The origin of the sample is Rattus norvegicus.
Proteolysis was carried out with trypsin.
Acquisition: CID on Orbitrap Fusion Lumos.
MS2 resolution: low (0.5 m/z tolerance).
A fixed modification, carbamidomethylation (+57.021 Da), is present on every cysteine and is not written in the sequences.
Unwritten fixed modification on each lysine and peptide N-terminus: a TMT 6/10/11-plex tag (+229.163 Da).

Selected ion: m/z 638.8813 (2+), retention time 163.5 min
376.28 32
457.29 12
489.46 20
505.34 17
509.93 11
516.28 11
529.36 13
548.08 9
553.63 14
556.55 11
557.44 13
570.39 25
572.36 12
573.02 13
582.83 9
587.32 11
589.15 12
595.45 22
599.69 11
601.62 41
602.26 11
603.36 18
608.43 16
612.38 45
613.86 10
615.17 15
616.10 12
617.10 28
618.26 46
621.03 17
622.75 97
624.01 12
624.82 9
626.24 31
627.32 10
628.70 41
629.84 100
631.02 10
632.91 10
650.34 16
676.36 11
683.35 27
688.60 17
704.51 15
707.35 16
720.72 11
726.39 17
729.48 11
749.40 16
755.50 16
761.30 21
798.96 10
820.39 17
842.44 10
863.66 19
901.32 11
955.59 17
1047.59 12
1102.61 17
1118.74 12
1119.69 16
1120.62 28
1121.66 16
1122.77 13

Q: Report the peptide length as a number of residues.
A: A total of 10 residues.

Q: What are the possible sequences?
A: GGLIANSLFR (prob. 99%)

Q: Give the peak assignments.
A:
707.35 y6
820.39 y7
457.29 b3
570.39 b4
755.50 b6
842.44 b7
955.59 b8
1102.61 b9
629.84 parent-H2O²⁺